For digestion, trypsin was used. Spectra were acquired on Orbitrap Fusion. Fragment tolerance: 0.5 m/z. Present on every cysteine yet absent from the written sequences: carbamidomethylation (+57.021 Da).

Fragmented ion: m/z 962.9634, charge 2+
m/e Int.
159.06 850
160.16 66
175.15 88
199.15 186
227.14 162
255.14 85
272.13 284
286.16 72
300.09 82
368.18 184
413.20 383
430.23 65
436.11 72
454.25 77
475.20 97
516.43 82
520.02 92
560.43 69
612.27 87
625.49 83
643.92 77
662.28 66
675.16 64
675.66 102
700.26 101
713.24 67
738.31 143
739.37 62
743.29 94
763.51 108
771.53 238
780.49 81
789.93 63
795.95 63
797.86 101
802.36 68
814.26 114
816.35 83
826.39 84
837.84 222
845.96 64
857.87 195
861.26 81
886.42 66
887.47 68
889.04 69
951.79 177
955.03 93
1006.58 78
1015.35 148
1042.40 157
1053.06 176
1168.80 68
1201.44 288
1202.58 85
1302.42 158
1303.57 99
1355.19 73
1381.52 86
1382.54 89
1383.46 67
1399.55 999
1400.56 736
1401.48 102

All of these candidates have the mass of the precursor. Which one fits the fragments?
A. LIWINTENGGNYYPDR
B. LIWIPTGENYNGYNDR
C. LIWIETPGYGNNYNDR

It's B: LIWIPTGENYNGYNDR.

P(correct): 99%
Peak labels: 159.06 W immonium, 175.15 y1, 199.15 a2, 227.14 b2, 272.13 y2-H2O, 413.20 b3, 700.26 y12++, 738.31 y6, 739.37 y6 iso1, 763.51 b7-H2O, 1006.58 b9-H2O, 1015.35 y8, 1201.44 y10, 1202.58 y10 iso1, 1302.42 y11, 1303.57 y11 iso1, 1381.52 y12-H2O, 1382.54 y12-NH3, 1383.46 y12-NH3 iso1, 1399.55 y12, 1400.56 y12 iso1